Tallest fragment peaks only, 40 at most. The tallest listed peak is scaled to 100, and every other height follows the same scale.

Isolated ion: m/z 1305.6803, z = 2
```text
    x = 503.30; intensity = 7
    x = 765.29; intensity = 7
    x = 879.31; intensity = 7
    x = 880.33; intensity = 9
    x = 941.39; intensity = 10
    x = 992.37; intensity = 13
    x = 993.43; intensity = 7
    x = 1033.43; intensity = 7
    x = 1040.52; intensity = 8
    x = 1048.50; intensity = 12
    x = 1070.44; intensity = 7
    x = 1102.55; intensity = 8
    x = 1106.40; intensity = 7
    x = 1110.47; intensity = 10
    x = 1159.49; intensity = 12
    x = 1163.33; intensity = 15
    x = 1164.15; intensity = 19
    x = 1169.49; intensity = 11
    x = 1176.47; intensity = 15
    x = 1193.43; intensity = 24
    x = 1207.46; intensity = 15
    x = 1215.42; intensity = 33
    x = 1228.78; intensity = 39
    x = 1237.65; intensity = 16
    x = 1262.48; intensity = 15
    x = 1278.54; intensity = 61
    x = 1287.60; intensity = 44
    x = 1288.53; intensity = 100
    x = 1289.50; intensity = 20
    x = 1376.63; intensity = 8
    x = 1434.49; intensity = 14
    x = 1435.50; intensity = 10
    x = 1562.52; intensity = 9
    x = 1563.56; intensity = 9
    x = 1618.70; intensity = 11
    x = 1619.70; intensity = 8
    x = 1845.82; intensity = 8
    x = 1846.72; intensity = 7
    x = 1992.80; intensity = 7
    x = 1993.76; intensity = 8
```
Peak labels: 503.30 y4, 1048.50 y9, 1176.47 y10 +Q, 1376.63 y12 +TV, 1618.70 y14 +NQ, 1845.82 y16 +NL, 1070.44 y18^2 +FF, 1163.33 y20^2 +GE, 765.29 b6, 879.31 b7 +N, 992.37 b8 +L, 1106.40 b9 +N, 1434.49 b12 +QTV, 1562.52 b13 +Q, 1992.80 b17, 1228.78 b21^2, 1159.49 y10-17, 993.43 b8 M+1, 1435.50 b12 M+1, 1563.56 b13 M+1, 1619.70 y14 M+1, 1993.76 b17 M+1
Assignment: HFGEFFNLNQTVQSTIEDIK(+8)VK(+8), probability 99%
Modifications: a heavy SILAC label on K20 and a heavy SILAC label on K22
Taxon: Homo sapiens
Stretches of unproven order: H1-F2, G3-E4, T11-V12, S14-E17, I19-V21

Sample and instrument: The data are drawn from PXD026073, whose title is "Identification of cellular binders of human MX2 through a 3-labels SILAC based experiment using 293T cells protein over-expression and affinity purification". Biological source: Homo sapiens. Sample details: strain: 293T; material: cell lysate; extract: streptavidin affinity purification. Cleaved with trypsin. The measurements were made on LTQ Orbitrap Velos. Fragment masses are of low resolution, good to about 0.5 m/z.